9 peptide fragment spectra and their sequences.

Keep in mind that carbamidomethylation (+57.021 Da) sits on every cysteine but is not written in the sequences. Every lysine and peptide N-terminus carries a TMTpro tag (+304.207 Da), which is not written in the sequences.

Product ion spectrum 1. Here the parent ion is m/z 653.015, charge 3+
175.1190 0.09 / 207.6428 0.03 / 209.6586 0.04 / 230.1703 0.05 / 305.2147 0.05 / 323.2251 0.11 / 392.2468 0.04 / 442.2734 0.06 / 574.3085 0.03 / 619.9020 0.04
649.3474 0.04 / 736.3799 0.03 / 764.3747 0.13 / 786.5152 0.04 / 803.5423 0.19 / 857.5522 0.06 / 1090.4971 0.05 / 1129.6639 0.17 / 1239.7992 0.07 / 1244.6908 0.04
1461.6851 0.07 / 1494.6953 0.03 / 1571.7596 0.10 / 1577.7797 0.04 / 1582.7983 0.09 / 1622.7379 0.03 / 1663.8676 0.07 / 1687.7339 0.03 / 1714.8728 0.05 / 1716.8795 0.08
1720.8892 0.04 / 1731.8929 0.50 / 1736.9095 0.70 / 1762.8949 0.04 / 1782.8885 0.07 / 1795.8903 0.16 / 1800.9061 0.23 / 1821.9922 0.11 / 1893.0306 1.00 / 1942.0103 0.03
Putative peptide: SQEDM(ox)NEPVKR
Assignment confidence: very likely
What each peak is: 803.5423 is y4 | 1129.6639 is y7-CH4SO | 764.3747 is b4 | 175.1190 is y1 | 305.2147 is tag ion | 1090.4971 is b7-CH4SO | 786.5152 is y4-NH3 | 1244.6908 is y8-CH4SO | 649.3474 is b3 | 392.2468 is b1 | 736.3799 is a4

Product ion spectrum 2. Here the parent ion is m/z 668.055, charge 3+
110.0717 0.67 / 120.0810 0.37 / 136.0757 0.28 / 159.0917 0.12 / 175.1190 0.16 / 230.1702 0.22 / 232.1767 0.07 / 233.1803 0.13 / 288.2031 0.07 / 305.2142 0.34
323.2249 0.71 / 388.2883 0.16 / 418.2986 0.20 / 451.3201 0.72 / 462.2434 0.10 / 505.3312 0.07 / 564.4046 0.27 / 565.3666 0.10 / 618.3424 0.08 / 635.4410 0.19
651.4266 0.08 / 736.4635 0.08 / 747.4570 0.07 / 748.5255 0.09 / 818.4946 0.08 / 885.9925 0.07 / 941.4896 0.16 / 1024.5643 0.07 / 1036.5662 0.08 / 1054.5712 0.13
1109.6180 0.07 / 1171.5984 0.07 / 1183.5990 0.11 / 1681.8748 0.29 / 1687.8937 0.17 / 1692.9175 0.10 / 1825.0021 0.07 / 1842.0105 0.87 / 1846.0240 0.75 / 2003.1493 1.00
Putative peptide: LSLEALYGDREK
Assignment confidence: near certain
What each peak is: 451.3201 is y1 | 305.2142 is tag ion | 136.0757 is imm Y | 418.2986 is b1 | 736.4635 is y3 | 818.4946 is b5 | 747.4570 is b4 | 505.3312 is b2

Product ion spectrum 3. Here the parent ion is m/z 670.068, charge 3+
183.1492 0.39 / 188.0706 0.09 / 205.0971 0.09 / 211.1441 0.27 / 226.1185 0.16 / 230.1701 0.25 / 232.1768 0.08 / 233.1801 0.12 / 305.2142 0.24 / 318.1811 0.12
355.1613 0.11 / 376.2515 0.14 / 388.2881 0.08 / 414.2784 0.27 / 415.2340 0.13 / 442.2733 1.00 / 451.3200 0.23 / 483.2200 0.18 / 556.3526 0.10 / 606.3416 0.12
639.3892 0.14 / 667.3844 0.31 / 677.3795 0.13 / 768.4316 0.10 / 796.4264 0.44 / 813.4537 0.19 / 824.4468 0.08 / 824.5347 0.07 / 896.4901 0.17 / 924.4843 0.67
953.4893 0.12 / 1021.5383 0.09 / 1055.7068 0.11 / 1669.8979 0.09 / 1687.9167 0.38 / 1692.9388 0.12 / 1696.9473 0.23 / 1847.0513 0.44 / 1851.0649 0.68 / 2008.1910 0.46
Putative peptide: ATEAFEATKK
Assignment confidence: very likely
What each peak is: 2008.1910 is precursor | 305.2142 is tag ion | 451.3200 is y1 | 376.2515 is b1 | 677.3795 is b4 | 606.3416 is b3 | 953.4893 is b6 | 1055.7068 is y4 | 824.4468 is b5

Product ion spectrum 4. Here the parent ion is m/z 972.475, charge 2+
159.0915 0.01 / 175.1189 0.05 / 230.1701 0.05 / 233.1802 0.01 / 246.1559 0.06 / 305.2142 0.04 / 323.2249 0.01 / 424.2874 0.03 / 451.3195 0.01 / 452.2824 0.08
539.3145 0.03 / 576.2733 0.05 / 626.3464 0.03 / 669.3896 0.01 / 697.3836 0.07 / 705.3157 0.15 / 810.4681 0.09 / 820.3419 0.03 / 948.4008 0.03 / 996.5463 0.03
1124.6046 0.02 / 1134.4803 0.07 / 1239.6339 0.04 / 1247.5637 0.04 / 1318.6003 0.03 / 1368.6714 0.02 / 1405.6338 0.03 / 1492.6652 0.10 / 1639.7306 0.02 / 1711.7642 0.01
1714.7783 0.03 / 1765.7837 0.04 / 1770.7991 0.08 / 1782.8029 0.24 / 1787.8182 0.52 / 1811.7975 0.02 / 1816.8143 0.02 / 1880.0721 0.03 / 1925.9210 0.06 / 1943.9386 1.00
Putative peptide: FSSALWQDENSEAR
Assignment confidence: near certain
What each peak is: 1943.9386 is precursor | 705.3157 is y6 | 1492.6652 is y13 | 810.4681 is b5 | 452.2824 is b1 | 697.3836 is b4 | 1134.4803 is y9 | 246.1559 is y2 | 175.1189 is y1 | 576.2733 is y5 | 1247.5637 is y10 | 305.2142 is tag ion | 1239.6339 is b8 | 1405.6338 is y12 | 948.4008 is y8 | 424.2874 is a1 | 539.3145 is b2 | 1318.6003 is y11 | 626.3464 is b3 | 996.5463 is b6 | 820.3419 is y7 | 1124.6046 is b7 | 1368.6714 is b9 | 159.0915 is imm W | 669.3896 is a4

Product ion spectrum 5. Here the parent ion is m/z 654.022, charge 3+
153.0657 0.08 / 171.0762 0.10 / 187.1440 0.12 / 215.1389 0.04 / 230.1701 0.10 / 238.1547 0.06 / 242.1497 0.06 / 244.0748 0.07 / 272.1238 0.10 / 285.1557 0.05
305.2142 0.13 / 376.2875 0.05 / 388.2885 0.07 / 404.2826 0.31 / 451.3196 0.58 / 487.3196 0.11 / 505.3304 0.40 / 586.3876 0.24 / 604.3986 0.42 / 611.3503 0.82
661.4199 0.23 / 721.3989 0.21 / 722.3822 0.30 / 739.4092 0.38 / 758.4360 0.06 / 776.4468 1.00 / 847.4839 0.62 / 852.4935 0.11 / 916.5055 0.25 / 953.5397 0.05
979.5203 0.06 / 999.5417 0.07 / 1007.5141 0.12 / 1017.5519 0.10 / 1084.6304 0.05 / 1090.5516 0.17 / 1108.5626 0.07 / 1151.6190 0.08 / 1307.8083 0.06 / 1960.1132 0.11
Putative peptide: VTVGDACTLQCK
Assignment confidence: near certain
What each peak is: 776.4468 is b5 | 611.3503 is y2 | 847.4839 is b6 | 451.3196 is y1 | 604.3986 is b3 | 505.3304 is b2 | 739.4092 is y3 | 404.2826 is b1 | 722.3822 is y3-NH3 | 586.3876 is b3-H2O | 661.4199 is b4 | 721.3989 is y3-H2O | 1090.5516 is b8-H2O | 305.2142 is tag ion | 1007.5141 is b7 | 187.1440 is int. TL-CO | 487.3196 is b2-H2O | 852.4935 is y4 | 272.1238 is int. VGD | 1108.5626 is b8 | 758.4360 is b5-H2O | 242.1497 is int. LQ | 979.5203 is a7 | 376.2875 is a1 | 953.5397 is y5 | 215.1389 is int. TL

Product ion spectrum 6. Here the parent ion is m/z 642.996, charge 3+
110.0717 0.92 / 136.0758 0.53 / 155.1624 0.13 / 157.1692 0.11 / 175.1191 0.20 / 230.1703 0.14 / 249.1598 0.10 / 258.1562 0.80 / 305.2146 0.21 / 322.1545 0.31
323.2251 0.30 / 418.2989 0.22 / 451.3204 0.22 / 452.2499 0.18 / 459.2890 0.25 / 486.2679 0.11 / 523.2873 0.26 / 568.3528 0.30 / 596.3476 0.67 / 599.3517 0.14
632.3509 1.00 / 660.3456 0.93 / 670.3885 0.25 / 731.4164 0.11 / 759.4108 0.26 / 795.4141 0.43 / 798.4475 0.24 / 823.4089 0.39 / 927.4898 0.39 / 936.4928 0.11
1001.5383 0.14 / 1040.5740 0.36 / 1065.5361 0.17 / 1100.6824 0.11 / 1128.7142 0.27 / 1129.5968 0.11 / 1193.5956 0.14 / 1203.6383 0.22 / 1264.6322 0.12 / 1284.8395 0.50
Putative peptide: M(ox)AHYLEQALLDM(ox)R
Assignment confidence: near certain
What each peak is: 632.3509 is a3 | 660.3456 is b3 | 110.0717 is imm H | 258.1562 is y2-CH4SO | 596.3476 is b3-CH4SO | 136.0758 is imm Y | 795.4141 is a4 | 823.4089 is b4 | 927.4898 is y8-CH4SO | 1040.5740 is y9-CH4SO | 322.1545 is y2 | 759.4108 is b4-CH4SO | 523.2873 is b2 | 459.2890 is b2-CH4SO | 670.3885 is y6-CH4SO | 798.4475 is y7-CH4SO | 1203.6383 is y10-CH4SO | 305.2146 is tag ion | 175.1191 is y1 | 452.2499 is b1 | 1065.5361 is b6 | 1001.5383 is b6-CH4SO | 1193.5956 is b7 | 599.3517 is y5-CH4SO | 1264.6322 is b8 | 486.2679 is y4-CH4SO | 1129.5968 is b7-CH4SO | 936.4928 is b5

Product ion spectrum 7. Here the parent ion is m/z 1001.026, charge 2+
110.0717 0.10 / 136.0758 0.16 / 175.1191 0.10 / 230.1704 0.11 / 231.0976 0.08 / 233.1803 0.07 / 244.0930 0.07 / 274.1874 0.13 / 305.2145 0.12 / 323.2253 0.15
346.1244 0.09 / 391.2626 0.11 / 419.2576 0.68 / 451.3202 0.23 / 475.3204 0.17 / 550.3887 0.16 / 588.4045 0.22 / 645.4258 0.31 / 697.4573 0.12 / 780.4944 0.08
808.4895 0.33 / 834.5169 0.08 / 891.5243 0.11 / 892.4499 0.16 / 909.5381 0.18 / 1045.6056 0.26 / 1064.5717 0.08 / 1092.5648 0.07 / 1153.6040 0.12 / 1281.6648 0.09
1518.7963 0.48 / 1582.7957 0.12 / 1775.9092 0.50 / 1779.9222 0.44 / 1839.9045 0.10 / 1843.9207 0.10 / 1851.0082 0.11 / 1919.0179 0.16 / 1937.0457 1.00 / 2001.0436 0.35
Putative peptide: NPNFDISVLFM(ox)EVR
Assignment confidence: very likely
What each peak is: 419.2576 is b1 | 1518.7963 is y13-CH4SO | 2001.0436 is precursor | 1045.6056 is y9-CH4SO | 892.4499 is b5 | 274.1874 is y2 | 1582.7957 is y13 | 305.2145 is tag ion | 391.2626 is a1 | 175.1191 is y1 | 1064.5717 is a7 | 1092.5648 is b7

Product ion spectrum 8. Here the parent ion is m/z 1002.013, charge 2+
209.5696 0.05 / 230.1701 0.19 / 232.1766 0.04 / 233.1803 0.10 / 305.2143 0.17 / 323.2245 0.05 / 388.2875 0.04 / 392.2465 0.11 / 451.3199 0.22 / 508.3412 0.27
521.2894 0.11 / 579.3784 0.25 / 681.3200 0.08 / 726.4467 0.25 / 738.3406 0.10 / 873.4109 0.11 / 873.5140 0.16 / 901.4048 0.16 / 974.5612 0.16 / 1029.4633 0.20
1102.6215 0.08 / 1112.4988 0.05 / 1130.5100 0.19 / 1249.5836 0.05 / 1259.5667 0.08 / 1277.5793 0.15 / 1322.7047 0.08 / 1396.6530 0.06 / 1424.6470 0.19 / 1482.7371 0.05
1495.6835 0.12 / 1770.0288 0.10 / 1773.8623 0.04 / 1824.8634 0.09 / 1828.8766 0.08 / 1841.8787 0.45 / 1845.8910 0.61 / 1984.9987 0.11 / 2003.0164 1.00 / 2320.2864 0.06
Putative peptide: SECGYQTFFAGK
Assignment confidence: near certain
What each peak is: 2003.0164 is precursor | 508.3412 is y2 | 579.3784 is y3 | 726.4467 is y4 | 451.3199 is y1 | 1029.4633 is b6 | 1424.6470 is b9 | 1130.5100 is b7 | 305.2143 is tag ion | 974.5612 is y6 | 901.4048 is b5 | 873.5140 is y5 | 1277.5793 is b8 | 1495.6835 is b10 | 392.2465 is b1 | 873.4109 is a5 | 521.2894 is b2 | 738.3406 is b4 | 1259.5667 is b8-H2O | 1102.6215 is y7 | 1322.7047 is y9 | 681.3200 is b3 | 1396.6530 is a9 | 1112.4988 is b7-H2O | 1249.5836 is a8 | 1482.7371 is y10

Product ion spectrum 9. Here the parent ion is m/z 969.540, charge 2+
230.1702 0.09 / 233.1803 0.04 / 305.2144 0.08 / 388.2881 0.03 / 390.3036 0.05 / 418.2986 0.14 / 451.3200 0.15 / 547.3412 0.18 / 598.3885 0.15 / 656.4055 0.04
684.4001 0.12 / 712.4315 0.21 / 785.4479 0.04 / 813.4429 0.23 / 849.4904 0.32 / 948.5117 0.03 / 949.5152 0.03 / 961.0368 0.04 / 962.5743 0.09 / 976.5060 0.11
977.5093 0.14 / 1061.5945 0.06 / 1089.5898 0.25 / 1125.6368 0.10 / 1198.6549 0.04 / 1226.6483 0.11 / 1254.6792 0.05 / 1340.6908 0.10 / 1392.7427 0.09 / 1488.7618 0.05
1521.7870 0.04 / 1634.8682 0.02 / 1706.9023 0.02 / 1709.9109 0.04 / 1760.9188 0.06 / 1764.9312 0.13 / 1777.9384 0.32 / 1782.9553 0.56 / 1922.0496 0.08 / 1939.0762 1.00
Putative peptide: LEHEYIHNFK
Assignment confidence: near certain
What each peak is: 849.4904 is y4 | 1089.5898 is b6 | 813.4429 is b4 | 712.4315 is y3 | 547.3412 is b2 | 451.3200 is y1 | 598.3885 is y2 | 418.2986 is b1 | 684.4001 is b3 | 976.5060 is b5 | 1226.6483 is b7 | 1125.6368 is y6 | 1340.6908 is b8 | 962.5743 is y5 | 305.2144 is tag ion | 1061.5945 is a6 | 1254.6792 is y7 | 390.3036 is a1 | 1198.6549 is a7 | 785.4479 is a4 | 656.4055 is a3 | 949.5152 is a5 isotope | 948.5117 is a5

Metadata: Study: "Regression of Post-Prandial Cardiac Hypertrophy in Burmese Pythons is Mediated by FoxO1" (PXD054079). The sample was obtained from Python bivittatus. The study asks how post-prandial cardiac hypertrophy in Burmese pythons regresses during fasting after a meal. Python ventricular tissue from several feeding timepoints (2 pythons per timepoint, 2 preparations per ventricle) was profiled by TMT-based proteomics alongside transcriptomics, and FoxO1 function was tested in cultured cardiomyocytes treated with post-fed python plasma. The digesting enzyme was trypsin. Recorded on Q Exactive HF-X. Fragment peaks have been charge-reduced to 1+ wherever their charge could be determined.